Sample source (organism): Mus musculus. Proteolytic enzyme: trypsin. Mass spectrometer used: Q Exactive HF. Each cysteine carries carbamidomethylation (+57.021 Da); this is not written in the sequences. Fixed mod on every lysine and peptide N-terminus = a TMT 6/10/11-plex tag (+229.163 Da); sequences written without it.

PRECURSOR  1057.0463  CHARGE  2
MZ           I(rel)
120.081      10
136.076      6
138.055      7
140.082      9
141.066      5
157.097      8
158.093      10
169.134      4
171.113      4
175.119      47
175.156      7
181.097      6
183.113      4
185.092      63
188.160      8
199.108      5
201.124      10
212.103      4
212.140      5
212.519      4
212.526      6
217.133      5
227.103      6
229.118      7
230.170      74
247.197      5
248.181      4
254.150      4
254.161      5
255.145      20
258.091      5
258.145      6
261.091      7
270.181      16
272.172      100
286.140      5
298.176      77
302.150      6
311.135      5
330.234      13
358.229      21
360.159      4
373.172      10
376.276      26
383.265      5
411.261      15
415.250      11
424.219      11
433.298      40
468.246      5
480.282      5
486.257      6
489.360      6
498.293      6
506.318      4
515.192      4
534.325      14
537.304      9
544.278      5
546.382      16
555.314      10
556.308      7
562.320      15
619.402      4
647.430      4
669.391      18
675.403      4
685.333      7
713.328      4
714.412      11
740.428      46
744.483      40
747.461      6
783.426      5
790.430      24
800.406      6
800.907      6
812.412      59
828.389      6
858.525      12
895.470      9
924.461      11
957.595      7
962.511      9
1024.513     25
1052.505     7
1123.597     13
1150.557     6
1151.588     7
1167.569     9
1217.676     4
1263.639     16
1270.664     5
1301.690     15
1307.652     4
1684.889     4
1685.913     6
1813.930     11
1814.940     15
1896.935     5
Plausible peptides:
1) QGFIDLPEFPFGLEPR and a sodium ion in place of a proton (+21.982 Da), position not fixed by the fragments (0.90)
Species: Mus musculus
Fragment ions: y(2) (272.172), tag ion (230.170), b(5) (812.412), y(1) (175.119), b(1) (358.229), y(2)-NH3 (255.145), y(11) (1301.690), b(3) (562.320), a(3) (534.325), a(1) (330.234), a(8) (1123.597), b(2) (415.250), F immonium (120.081), y(1)-NH3 (158.093), y(8) (962.511), b(8) (1151.588), internal PFG (302.150), y(2)-H2O (254.161), internal PFGLE (544.278), b(4) (675.403)